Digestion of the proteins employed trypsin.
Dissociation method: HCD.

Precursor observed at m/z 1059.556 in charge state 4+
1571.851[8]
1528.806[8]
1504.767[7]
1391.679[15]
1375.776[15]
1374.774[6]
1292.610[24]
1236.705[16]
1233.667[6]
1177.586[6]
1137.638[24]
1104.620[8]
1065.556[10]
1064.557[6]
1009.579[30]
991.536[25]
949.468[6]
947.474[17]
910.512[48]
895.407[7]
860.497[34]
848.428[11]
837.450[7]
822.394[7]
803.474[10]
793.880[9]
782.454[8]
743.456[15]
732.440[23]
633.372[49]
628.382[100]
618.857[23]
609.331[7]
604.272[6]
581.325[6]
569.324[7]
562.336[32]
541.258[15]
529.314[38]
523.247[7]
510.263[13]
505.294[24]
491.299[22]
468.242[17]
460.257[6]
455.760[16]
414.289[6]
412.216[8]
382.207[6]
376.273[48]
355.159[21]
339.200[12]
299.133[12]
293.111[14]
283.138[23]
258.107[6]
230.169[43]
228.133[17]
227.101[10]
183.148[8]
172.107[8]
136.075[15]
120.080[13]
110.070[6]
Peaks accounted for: 628.382 b4 | 633.372 y4 | 376.273 y1 | 910.512 b7 | 230.169 tag ion | 529.314 b3 | 860.497 y7 | 562.336 y3 | 1009.579 b8 | 991.536 y8 | 1137.638 b9 | 732.440 y5 | 283.138 internal PGQ | 491.299 y2 | 355.159 internal PEQ | 468.242 internal ELQP | 228.133 internal QV | 1236.705 b10 | 136.075 imm Y | 541.258 internal PSNLE | 293.111 internal YE | 510.263 internal PGQVQ | 339.200 internal LQP | 299.133 internal PSN | 227.101 internal EP | 803.474 y6 | 412.216 internal PSNL | 1571.851 y13 | 1528.806 b12 | 1104.620 y9 | 782.454 b6 | 609.331 internal PGQVQV | 414.289 b2 | 1233.667 y10 | 382.207 internal VPGQ | 258.107 internal EQ | 581.325 internal PLQEI
Candidates, best first:
1. [+229.1629]-AIDVPGQVQVYELQPSNLEPEQPLQEIMGAVAADK[+229.1629], probability 0.99
PTMs: a TMT 6/10/11-plex tag on the N-terminus and a TMT 6/10/11-plex tag on K35
Formula: C182[13C]8H306N44[15N]2O60S
Matched intensity: 73%
Bonds covered: 20 of 34
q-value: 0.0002